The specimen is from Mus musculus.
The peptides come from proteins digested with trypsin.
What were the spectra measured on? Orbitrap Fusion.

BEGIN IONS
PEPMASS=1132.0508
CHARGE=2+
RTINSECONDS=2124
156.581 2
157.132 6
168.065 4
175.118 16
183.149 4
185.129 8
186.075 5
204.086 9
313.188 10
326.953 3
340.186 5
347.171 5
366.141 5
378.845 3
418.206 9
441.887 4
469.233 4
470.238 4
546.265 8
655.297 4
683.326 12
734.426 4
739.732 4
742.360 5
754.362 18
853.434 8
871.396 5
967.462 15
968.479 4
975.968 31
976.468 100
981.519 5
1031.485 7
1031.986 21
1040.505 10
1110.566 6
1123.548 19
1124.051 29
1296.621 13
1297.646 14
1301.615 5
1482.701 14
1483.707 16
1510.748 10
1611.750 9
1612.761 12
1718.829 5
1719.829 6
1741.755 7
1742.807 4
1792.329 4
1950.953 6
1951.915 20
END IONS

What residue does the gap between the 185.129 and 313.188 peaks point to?
Taking the difference yields 128.059, in agreement with glutamine (Q), residue mass 128.059.

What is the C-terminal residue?
Arginine, symbol R.

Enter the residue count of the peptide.
Number of residues: 21.

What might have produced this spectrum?
ALQPLEEGEGEEKVAHQAGDR [99%]

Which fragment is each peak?
975.968,y18(2+)
1124.051,parent-17(2+)+i
1123.548,parent-17(2+)
754.362,y7
175.118,y1
1483.707,y14+i
967.462,b9
1297.646,y12+i
1482.701,y14
1296.621,y12
683.326,y6
1612.761,y15+i
313.188,b3
418.206,y4
1611.750,y15
546.265,y5
185.129,b2
853.434,y8
1031.485,y19-17(2+)
157.132,a2
1110.566,y10
1950.953,y18
981.519,y9
340.186,internal PLE
347.171,y3
968.479,b9+i
655.297,internal PLEEGE
469.233,internal PLEE

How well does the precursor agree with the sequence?
Computed m/z 1132.0511, giving -0.3 ppm error.

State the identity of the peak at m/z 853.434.
m/z 853.434: y8, the last 8 residues (VAHQAGDR), charge 1+.